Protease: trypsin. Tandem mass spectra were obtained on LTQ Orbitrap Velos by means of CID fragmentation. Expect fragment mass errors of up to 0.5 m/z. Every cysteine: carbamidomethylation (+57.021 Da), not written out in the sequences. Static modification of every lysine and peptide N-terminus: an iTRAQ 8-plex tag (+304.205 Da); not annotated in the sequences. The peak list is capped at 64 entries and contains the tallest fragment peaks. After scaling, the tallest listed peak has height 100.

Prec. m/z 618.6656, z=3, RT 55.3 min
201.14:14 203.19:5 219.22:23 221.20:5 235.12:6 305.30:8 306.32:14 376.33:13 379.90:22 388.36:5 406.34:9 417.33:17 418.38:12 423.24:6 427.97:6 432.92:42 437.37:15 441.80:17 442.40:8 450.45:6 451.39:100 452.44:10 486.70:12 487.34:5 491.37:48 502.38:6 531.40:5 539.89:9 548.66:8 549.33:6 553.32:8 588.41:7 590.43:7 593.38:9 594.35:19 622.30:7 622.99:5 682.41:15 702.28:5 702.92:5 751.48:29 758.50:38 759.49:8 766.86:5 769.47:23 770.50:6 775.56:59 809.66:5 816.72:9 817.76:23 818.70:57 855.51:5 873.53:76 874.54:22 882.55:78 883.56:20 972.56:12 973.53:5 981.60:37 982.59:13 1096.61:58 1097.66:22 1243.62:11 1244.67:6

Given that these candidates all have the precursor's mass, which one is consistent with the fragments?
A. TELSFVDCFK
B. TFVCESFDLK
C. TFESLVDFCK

It's C: TFESLVDFCK. The matched b and y ions number 11 for A, 3 for B and 16 for C.

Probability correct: 99%
Peak assignments:
y1	451.39
b5	882.55
y4	873.53
b7	1096.61
b6^2	491.37
b5-H2O^2	432.92
y3	758.50
b6	981.60
b4-H2O	751.48
b4	769.47
y4 13C	874.54
y3^2	379.90
b7 13C	1097.66
b5 13C	883.56
y2-NH3	594.35
b5^2	441.80
y4^2	437.37
b3	682.41
y2^2	306.32
b6 13C	982.59
y5^2	486.70
y5	972.56
b8	1243.62
y1 13C	452.44
b7-H2O^2	539.89
y2-H2O	593.38
b1	406.34
b2	553.32
y3 13C	759.49
b8^2	622.30
b4 13C	770.50
b8 13C	1244.67
y5 13C	973.53
y4-H2O	855.51